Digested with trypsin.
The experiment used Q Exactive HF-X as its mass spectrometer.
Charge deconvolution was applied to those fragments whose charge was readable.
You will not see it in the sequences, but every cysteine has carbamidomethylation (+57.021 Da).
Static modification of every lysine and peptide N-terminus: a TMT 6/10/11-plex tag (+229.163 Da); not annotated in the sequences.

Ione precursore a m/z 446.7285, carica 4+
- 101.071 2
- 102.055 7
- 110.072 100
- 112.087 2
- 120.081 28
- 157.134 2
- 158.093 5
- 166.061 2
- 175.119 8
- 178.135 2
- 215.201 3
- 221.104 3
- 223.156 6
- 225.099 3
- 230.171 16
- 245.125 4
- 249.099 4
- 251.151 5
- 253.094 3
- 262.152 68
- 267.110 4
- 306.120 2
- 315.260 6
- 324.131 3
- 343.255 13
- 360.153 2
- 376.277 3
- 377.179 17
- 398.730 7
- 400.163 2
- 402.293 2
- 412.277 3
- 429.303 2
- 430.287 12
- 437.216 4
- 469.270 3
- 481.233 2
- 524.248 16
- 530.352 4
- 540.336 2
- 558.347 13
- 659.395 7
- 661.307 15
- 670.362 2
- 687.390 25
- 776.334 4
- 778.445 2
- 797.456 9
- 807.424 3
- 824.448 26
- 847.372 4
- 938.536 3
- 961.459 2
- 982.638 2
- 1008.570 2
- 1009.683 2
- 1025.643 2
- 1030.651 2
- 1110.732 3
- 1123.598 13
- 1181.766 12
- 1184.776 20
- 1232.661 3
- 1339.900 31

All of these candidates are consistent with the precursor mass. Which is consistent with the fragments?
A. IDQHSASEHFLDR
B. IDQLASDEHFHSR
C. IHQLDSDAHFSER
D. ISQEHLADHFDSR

Answer: D

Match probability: 0.99
Annotated peaks: imm(Q) at 101.071; imm(E) at 102.055; imm(H) at 110.072; imm(R-NH3) at 112.087; imm(F) at 120.081; y1-NH3 at 158.093; y1 at 175.119; y5+++ at 221.104; internal-HL-CO at 223.156; internal-DH-CO at 225.099; cleaved tag at 230.171; y2-NH3 at 245.125; internal-EH-H2O at 249.099; internal-HL at 251.151; internal-DH at 253.094; y2 at 262.152; internal-EH at 267.110; a1 at 315.260; internal-ADH at 324.131; b1 at 343.255; y3-NH3 at 360.153; y3 at 377.179; internal-DHF at 400.163; a2 at 402.293; b2-H2O at 412.277; b2 at 430.287; internal-HLAD at 437.216; b6++ at 469.270; y4 at 524.248; a3 at 530.352; b3-H2O at 540.336; b3 at 558.347; a4 at 659.395; y5 at 661.307; b4-NH3 at 670.362; b4 at 687.390; y6 at 776.334; b5-NH3 at 807.424; b5 at 824.448; y7 at 847.372; b7 at 1008.570; b8 at 1123.598